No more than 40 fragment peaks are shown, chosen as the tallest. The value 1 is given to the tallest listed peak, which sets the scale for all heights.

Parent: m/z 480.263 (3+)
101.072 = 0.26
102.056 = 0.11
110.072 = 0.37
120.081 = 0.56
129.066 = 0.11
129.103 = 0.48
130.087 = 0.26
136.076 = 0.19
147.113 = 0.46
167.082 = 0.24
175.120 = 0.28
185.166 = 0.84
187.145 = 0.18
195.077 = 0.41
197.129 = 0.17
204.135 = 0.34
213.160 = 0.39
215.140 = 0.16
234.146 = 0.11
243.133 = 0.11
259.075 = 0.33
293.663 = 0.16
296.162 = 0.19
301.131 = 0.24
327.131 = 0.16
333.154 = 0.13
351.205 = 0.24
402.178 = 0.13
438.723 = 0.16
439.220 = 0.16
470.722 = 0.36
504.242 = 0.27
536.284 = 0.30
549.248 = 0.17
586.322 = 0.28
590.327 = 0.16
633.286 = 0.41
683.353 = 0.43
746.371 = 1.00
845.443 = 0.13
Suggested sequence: LHGTAQQLLQDSK
Probability: 60%
Other candidates: n/a
Ion assignments:
101.072 = 0.26 = Imm-Q
102.056 = 0.11 = unassigned
110.072 = 0.37 = Imm-H
120.081 = 0.56 = unassigned
129.066 = 0.11 = unassigned
129.103 = 0.48 = y1-H2O
130.087 = 0.26 = y1-NH3
136.076 = 0.19 = unassigned
147.113 = 0.46 = y1
167.082 = 0.24 = unassigned
175.120 = 0.28 = unassigned
185.166 = 0.84 = unassigned
187.145 = 0.18 = unassigned
195.077 = 0.41 = unassigned
197.129 = 0.17 = unassigned
204.135 = 0.34 = unassigned
213.160 = 0.39 = unassigned
215.140 = 0.16 = unassigned
234.146 = 0.11 = y2
243.133 = 0.11 = unassigned
259.075 = 0.33 = unassigned
293.663 = 0.16 = unassigned
296.162 = 0.19 = unassigned
301.131 = 0.24 = unassigned
327.131 = 0.16 = unassigned
333.154 = 0.13 = unassigned
351.205 = 0.24 = unassigned
402.178 = 0.13 = unassigned
438.723 = 0.16 = unassigned
439.220 = 0.16 = unassigned
470.722 = 0.36 = unassigned
504.242 = 0.27 = unassigned
536.284 = 0.30 = unassigned
549.248 = 0.17 = unassigned
586.322 = 0.28 = unassigned
590.327 = 0.16 = unassigned
633.286 = 0.41 = unassigned
683.353 = 0.43 = unassigned
746.371 = 1.00 = unassigned
845.443 = 0.13 = unassigned

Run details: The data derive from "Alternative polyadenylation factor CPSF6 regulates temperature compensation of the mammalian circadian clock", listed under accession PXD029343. The material is from Homo sapiens. Sample details: strain: U-2 OS; material: cells. Cleavage enzyme: trypsin. Data were collected with HCD fragmentation on Q Exactive HF.